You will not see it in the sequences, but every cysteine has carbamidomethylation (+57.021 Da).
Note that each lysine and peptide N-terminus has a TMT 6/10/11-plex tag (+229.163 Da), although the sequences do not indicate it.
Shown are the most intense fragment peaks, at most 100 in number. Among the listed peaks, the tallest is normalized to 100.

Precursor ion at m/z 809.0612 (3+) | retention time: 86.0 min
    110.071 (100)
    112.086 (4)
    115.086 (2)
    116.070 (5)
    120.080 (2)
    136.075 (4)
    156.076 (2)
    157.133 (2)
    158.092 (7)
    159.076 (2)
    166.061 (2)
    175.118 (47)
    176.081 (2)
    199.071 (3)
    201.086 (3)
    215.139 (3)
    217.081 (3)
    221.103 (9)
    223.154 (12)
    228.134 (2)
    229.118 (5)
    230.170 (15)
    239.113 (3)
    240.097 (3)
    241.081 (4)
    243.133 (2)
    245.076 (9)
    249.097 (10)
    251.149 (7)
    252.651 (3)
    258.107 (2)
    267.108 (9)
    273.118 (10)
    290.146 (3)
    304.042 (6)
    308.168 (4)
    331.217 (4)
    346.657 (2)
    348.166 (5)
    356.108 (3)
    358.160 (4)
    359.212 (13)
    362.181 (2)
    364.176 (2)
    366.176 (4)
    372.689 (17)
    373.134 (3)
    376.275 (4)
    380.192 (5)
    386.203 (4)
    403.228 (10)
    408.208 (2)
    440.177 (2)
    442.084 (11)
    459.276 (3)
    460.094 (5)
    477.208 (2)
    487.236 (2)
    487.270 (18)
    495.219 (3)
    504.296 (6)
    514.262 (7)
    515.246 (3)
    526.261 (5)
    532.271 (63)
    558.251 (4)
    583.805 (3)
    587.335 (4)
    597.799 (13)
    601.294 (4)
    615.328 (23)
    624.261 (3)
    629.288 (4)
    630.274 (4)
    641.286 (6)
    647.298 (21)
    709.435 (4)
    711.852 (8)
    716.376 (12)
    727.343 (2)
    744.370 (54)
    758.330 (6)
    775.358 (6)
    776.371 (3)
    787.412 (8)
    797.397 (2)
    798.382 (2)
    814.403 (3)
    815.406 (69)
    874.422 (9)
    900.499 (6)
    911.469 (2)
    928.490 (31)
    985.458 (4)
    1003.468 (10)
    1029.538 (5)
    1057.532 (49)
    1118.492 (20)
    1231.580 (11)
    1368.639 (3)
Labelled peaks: {"175.118": "y1 +R", "290.146": "y2 +D", "403.228": "y3 +I", "532.271": "y4 +E", "647.298": "y5 +N[Deamidated]", "775.358": "y6 +Q", "874.422": "y7 +V", "1003.468": "y8 +E", "1118.492": "y9 +D", "1231.580": "y10 +I", "1368.639": "y11 +H", "359.212": "b1 +E", "487.270": "b2 +Q", "615.328": "b3 +Q", "744.370": "b4 +E", "815.406": "b5 +A", "928.490": "b6 +I", "1057.532": "b7 +E", "597.799": "b8(2+) +H", "711.852": "b10(2+) +ID", "776.371": "b11(2+) +E", "158.092": "y1-NH3", "273.118": "y2-NH3", "386.203": "y3-NH3", "514.262": "y4-H2O", "515.246": "y4-NH3", "629.288": "y5-H2O", "630.274": "y5-NH3", "758.330": "y6-NH3", "985.458": "y8-H2O", "727.343": "b4-NH3", "797.397": "b5-H2O", "798.382": "b5-NH3", "911.469": "b6-NH3", "331.217": "a1", "459.276": "a2", "587.335": "a3", "716.376": "a4", "787.412": "a5", "900.499": "a6", "1029.538": "a7", "201.086": "int(EA)", "215.139": "int(IE-CO)", "217.081": "int(DE-CO)", "223.154": "int(HI-CO)", "228.134": "int(VQ)", "229.118": "int(ID)", "239.113": "int(EH-CO)", "240.097": "int(QE-H2O)", "243.133": "int(IE)", "245.076": "int(DE)", "249.097": "int(EH-H2O)", "251.149": "int(HI)", "258.107": "int(QE)", "267.108": "int(EH)", "358.160": "int(IDE)", "362.181": "int(IEH-H2O)", "366.176": "int(HID)", "373.134": "int(QN[Deamidated]E)", "380.192": "int(IEH)", "495.219": "int(EHID)", "110.071": "immonium H", "112.086": "immonium R-NH3", "230.170": "intact tag"}
Peptide matches:
1) EQQEAIEHIDEVQN[Deamidated]EIDR (confidence 0.99)
Calculated monoisotopic mass: 2424.1608 Da
Bond coverage: 17 of 17
Measured neutral mass: 2424.162 Da

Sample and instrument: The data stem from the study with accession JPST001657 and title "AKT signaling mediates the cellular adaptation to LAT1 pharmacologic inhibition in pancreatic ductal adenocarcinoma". The sample was obtained from Homo sapiens. Sample details: strain: MIA PaCa-2; material: cells. Protein cleavage by trypsin. MS/MS acquired on Q Exactive.